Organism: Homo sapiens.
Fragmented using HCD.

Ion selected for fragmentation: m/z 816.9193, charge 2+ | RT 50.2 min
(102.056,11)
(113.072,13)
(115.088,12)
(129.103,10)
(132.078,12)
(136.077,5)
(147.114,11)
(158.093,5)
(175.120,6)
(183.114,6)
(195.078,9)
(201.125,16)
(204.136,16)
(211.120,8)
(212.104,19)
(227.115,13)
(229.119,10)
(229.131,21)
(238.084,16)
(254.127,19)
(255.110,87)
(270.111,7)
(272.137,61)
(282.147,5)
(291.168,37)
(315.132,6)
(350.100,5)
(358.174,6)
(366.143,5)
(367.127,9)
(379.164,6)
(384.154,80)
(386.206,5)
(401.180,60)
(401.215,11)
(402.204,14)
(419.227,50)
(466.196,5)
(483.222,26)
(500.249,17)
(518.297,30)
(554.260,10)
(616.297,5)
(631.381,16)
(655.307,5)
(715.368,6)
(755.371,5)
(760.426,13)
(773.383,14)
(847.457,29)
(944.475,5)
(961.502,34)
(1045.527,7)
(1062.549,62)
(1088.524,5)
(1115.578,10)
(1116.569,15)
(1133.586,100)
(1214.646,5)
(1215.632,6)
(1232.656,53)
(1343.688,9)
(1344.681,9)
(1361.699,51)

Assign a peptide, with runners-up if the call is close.
NR(cit)EVATNSELVQSGK 99%

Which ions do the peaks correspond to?
imm. E = 102.056, y1-H2O = 129.103, y1 = 147.114, internal-EV-CO = 201.125, y2 = 204.136, internal-EV = 229.119, b2-H2O = 254.127, b2-NH3 = 255.110, b2 = 272.137, y3 = 291.168, b3-NH3 = 384.154, internal-R(cit)EV = 386.206, b3 = 401.180, y4-H2O = 401.215, y4-NH3 = 402.204, y4 = 419.227, b4-NH3 = 483.222, b4 = 500.249, y5 = 518.297, b5-NH3 = 554.260, y6 = 631.381, b6-NH3 = 655.307, y7 = 760.426, y8 = 847.457, y9-NH3 = 944.475, y9 = 961.502, y10-NH3 = 1045.527, y10 = 1062.549, y11-H2O = 1115.578, y11-NH3 = 1116.569, y11 = 1133.586, y12-H2O = 1214.646, y12-NH3 = 1215.632, y12 = 1232.656, y13-H2O = 1343.688, y13-NH3 = 1344.681, y13 = 1361.699

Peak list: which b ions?
b2, b3 and b4.

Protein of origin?
Keratin, type I cytoskeletal 14 (KRT14, P02533), residues 314 to 328 (not unique: other genes encoding it, 1).

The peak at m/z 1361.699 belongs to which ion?
The signal at m/z 1361.699 corresponds to y13, namely the last 13 residues (EVATNSELVQSGK), charge 1+.

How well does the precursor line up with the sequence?
Theoretical m/z = 816.9130, thus error = +7.7 ppm.